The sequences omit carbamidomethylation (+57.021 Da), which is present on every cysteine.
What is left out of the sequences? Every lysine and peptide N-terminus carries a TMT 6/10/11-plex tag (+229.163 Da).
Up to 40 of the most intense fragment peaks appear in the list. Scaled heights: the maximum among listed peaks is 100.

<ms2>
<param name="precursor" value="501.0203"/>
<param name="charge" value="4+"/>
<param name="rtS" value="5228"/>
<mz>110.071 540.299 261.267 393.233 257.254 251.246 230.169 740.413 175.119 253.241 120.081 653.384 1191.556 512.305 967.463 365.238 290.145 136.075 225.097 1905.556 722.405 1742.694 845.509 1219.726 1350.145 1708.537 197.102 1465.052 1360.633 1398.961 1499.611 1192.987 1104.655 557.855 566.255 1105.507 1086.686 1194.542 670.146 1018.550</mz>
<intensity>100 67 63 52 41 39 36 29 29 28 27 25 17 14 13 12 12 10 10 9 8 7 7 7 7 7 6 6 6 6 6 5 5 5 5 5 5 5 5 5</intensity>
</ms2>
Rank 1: YFISHSNKFEDR, 0.99
Modified residues: only the fixed ones | Chemical formula: C86[13C]8H139N21[15N]2O25 | Calculated monoisotopic mass: 2000.0522 Da | Precursor error: -0.0 ppm | Cleavages seen: 7 of 11 | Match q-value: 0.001 | Organism: Mytilus galloprovincialis | Precursor neutral mass: 2000.052 Da | Order not fixed by the main ion series: H5-K8, F9-E10
Fragment matches: 110.07 is Imm-H; 120.08 is Imm-F; 136.08 is Imm-Y; 175.12 is y1; 197.10 is SH-CO internal; 225.10 is SH internal; 230.17 is cleaved tag; 290.15 is y2; 365.24 is a1; 393.23 is b1; 512.31 is a2; 540.30 is b2; 566.26 is y4; 653.38 is b3; 722.41 is b4-H2O; 740.41 is b4

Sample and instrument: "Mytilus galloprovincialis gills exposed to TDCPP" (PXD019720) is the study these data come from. This sample is of Mytilus galloprovincialis origin. The sample: run type: fraction series; material: gills; mixed conditions: control, solvent control (acetone) and TDCPP 10 µg/L at 7 and 28 days; extract: high pH reversed-phase peptide fraction; fraction: fraction 6. enzyme=trypsin. Acquired on LTQ Orbitrap Elite.